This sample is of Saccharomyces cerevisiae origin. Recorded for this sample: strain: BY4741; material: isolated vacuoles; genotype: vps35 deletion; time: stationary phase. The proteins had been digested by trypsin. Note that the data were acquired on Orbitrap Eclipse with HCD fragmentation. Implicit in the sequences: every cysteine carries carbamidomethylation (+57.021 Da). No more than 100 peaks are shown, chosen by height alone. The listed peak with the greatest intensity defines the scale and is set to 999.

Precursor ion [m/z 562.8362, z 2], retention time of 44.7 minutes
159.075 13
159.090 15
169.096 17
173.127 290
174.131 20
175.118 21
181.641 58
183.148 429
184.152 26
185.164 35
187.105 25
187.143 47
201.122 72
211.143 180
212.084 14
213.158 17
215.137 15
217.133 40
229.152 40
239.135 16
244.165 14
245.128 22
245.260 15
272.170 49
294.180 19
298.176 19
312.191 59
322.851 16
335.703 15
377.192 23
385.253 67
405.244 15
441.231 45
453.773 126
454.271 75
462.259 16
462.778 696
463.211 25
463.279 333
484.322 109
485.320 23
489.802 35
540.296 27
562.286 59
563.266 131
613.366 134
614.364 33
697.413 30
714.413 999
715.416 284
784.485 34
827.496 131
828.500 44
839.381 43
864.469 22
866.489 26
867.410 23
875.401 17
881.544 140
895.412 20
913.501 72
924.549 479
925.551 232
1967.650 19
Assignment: SIPITEVLPR
Probability: 99%
Alternatives: n/a
Modifications: none
Monoisotopic mass: 1123.6601 Da
Matched intensity: 82%
Bond coverage: 8 of 9
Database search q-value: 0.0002
Organism: Saccharomyces cerevisiae
Neutral mass: 1123.658 Da
Peptide ends: one end was not made by the enzyme
Stretches of unproven order: S1-I2
Labelled peaks: 173.13 [a2] | 174.13 [a2 isotope] | 175.12 [y1] | 183.15 [int IP-CO] | 184.15 [int IP-CO isotope] | 185.16 [int VL-CO] | 187.14 [int IT-CO] | 201.12 [b2] | 211.14 [int IP] | 213.16 [int VL] | 215.14 [int IT] | 272.17 [y2] | 294.18 [int PIT-H2O] | 298.18 [b3] | 312.19 [int PIT] | 385.25 [y3] | 405.24 [y7-H2O++] | 441.23 [int PITE] | 453.77 [y8-H2O++] | 454.27 [y8-H2O++ isotope] | 462.78 [y8++] | 463.28 [y8++ isotope] | 484.32 [y4] | 613.37 [y5] | 614.36 [y5 isotope] | 714.41 [y6] | 715.42 [y6 isotope] | 827.50 [y7] | 828.50 [y7 isotope] | 924.55 [y8] | 925.55 [y8 isotope]